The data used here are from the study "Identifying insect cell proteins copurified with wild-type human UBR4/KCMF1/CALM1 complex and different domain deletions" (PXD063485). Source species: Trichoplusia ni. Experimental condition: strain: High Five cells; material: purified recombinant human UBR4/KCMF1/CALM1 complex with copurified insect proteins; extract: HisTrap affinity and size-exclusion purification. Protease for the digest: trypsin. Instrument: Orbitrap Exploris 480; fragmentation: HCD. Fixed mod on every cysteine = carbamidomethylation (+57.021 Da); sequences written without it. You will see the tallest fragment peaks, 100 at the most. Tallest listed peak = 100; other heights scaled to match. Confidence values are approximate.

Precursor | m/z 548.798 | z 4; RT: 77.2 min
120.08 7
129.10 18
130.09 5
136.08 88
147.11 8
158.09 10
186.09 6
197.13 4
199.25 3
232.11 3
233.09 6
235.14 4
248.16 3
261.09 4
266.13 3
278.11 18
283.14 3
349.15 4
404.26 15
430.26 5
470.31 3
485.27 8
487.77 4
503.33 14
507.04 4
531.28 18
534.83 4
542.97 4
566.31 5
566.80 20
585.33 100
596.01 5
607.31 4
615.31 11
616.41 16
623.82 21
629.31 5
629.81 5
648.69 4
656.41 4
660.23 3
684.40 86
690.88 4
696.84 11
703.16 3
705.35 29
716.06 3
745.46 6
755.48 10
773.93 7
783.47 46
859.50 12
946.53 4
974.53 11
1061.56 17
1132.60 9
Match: SRIIDVVYNASN[+0.9840]NELVRTK
Probability correct: 98%
Also possible: none
Mods: deamidation on N12 | Matched intensity: 86% | Cleavages seen: 15 of 18 | Precursor neutral mass: 2191.163 Da
Ions assigned: 147.11 is y1 | 248.16 is y2 | 404.26 is y3 | 503.33 is y4 | 616.41 is y5 | 745.46 is y6 | 859.50 is y7 | 430.26 is y7 2+ | 974.53 is y8 | 487.77 is y8 2+ | 1061.56 is y9 | 531.28 is y9 2+ | 1132.60 is y10 | 566.80 is y10 2+ | 623.82 is y11 2+ | 705.35 is y12 2+ | 470.31 is b4 | 585.33 is b5 | 684.40 is b6 | 783.47 is b7 | 946.53 is b8 | 566.31 is b10 2+ | 129.10 is y1-H2O | 130.09 is y1-NH3 | 615.31 is y11-NH3 2+ | 696.84 is y12-NH3 2+ | 656.41 is a6 | 755.48 is a7 | 158.09 is int(NA-CO) | 186.09 is int(NA) | 278.11 is int(YN) | 349.15 is int(YNA) | 136.08 is imm(Y)